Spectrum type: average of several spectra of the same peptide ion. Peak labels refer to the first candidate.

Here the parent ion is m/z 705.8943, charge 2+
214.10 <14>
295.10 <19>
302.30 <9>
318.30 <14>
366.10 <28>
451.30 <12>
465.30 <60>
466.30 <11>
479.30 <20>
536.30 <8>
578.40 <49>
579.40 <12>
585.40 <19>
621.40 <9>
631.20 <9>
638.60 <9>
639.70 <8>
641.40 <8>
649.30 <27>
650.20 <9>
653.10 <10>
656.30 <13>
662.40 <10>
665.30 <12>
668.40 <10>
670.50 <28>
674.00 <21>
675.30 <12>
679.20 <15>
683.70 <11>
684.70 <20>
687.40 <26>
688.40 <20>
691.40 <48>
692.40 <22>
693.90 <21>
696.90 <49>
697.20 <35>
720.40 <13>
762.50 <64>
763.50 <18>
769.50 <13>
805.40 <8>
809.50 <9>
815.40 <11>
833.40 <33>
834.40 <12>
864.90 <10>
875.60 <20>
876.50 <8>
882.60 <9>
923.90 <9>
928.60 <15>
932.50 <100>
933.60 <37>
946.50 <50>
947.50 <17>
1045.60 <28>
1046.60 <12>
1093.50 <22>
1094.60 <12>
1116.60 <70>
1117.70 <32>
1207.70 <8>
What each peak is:
- 295.10: b2
- 366.10: b3
- 451.30: a4
- 465.30: y4
- 466.30: y4 isotope
- 479.30: b4
- 536.30: b5
- 578.40: y5
- 579.40: y5 isotope
- 631.20: b6-H2O
- 649.30: b6
- 650.20: b6 isotope
- 691.40: y6
- 692.40: y6 isotope
- 696.90: precursor-H2O++
- 720.40: b7
- 762.50: y7
- 763.50: y7 isotope
- 805.40: a8
- 815.40: b8-H2O
- 833.40: b8
- 834.40: b8 isotope
- 875.60: y8
- 876.50: y8 isotope
- 932.50: y9
- 933.60: y9 isotope
- 946.50: b9
- 947.50: b9 isotope
- 1045.60: y10
- 1046.60: y10 isotope
- 1093.50: b10
- 1094.60: b10 isotope
- 1116.60: y11
- 1117.70: y11 isotope
- 1207.70: b11
Peptide: FM[Oxidation]ALGLALLFNGK - very high, 99%
PTMs: oxidation on M2
Matched intensity: 70%
Cleavages seen: 10 of 12
Protein: 26S proteasome regulatory subunit rpn1 (rpn1, P87048)
Protein's organism: Schizosaccharomyces pombe
Stretches of unproven order: F1-M2, G12-K13

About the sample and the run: The material is from Schizosaccharomyces pombe. The technique used to fragment the peptides was CID. Low-resolution MS/MS; allow 0.5 m/z on fragment masses.